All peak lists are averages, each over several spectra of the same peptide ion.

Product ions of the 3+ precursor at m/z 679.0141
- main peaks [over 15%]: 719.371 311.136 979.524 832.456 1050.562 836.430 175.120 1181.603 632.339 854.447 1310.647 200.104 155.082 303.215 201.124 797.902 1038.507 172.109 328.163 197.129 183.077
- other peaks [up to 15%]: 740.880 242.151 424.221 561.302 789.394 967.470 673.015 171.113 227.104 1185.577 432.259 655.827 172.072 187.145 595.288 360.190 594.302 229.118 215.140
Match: QAQINGLEMAFLSAEEKR (prob. 0.99)
Calculated monoisotopic mass: 2034.0204 Da
Cleavages seen: 15 of 17
From protein: Adenosine deaminase (add, P22333)
Residues: 307-324
Taxon: Escherichia coli
Order taken from the database: Q1-A2, G6-L7
Annotation:
175.120 → y1
303.215 → y2
432.259 → y3
561.302 → y4
632.339 → y5
719.371 → y6
360.190 → y6^2+
832.456 → y7
979.524 → y8
1050.562 → y9
1181.603 → y10
1310.647 → y11
655.827 → y11^2+
740.880 → y13^2+
797.902 → y14^2+
200.104 → b2
328.163 → b3
854.447 → b8
789.394 → y14-17^2+
183.077 → b2-17
311.136 → b3-17
424.221 → b4-17
594.302 → b6-18
595.288 → b6-17
836.430 → b8-18
967.470 → b9-18
1038.507 → b10-18
1185.577 → b11-18
172.109 → a2
673.015 → p-18^3+
171.113 → int GL
172.072 → int NG
201.124 → int LS
242.151 → int QI

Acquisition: The biological material was derived from Escherichia coli. Acquired with HCD fragmentation.